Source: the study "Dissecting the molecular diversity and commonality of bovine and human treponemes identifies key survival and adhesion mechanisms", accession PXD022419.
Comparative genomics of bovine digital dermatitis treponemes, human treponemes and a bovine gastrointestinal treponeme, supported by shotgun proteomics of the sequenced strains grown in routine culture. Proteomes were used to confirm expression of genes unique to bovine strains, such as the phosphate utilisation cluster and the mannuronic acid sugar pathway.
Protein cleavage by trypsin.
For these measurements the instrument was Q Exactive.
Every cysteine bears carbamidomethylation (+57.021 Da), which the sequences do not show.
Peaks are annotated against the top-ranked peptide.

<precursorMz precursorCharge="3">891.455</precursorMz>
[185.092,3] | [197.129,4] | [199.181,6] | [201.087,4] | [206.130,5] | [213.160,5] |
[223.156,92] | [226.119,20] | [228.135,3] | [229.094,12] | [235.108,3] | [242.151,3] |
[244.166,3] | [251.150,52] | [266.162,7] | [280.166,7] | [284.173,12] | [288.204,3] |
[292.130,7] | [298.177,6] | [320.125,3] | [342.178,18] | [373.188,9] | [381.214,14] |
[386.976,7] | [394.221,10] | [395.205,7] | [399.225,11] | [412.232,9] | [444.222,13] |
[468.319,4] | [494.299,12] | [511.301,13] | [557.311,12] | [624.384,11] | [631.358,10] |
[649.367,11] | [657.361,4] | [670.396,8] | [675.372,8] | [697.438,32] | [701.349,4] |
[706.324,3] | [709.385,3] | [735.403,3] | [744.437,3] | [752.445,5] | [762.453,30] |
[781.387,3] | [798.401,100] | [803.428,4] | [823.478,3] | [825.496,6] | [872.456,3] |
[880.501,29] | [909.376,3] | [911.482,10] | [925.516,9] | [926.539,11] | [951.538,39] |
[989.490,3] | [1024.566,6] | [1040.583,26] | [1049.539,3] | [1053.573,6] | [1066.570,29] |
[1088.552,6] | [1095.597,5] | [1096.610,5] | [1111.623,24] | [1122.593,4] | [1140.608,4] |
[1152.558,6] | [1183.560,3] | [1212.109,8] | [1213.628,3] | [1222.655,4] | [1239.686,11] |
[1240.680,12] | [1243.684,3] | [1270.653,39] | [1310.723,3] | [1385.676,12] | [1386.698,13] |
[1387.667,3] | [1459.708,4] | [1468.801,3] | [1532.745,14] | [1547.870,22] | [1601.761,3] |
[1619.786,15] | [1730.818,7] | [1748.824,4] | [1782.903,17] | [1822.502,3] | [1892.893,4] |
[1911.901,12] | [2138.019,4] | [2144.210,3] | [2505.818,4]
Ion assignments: internal-PS (185.092) | internal-LV (213.160) | a2 (223.156) | internal-VQ (228.135) | internal-SF (235.108) | internal-QL (242.151) | b2 (251.150) | y2-H2O (266.162) | internal-IPS-H2O (280.166) | y2 (284.173) | internal-YQ (292.130) | internal-IPS (298.177) | internal-FDG (320.125) | y3-H2O (394.221) | y3-NH3 (395.205) | internal-PSLT (399.225) | y3 (412.232) | y4 (511.301) | y5 (624.384) | b6-H2O (631.358) | b6 (649.367) | internal-PSLTLY (675.372) | b7-H2O (744.437) | y6 (752.445) | b7 (762.453) | y7 (823.478) | y8 (880.501) | b8 (925.516) | y9 (951.538) | y10-NH3 (1049.539) | b9 (1053.573) | y10 (1066.570) | b10-H2O (1122.593) | b10 (1140.608) | y11 (1213.628) | y12 (1270.653) | y13 (1385.676) | b13 (1459.708) | y14 (1532.745) | y15-H2O (1601.761) | y15 (1619.786) | y16-NH3 (1730.818) | y17-H2O (1892.893)
Interpretation: HIPSLTLYQSFDGFDAGAQLVQHK
Confidence: 99%
PTMs: none
Elemental formula: C122H182N32O36
Theoretical neutral mass: 2671.3395 Da
Bond coverage: 18 of 23
Measured neutral mass: 2671.343 Da
Order taken from the database: H1-I2, P3-T6, H23-K24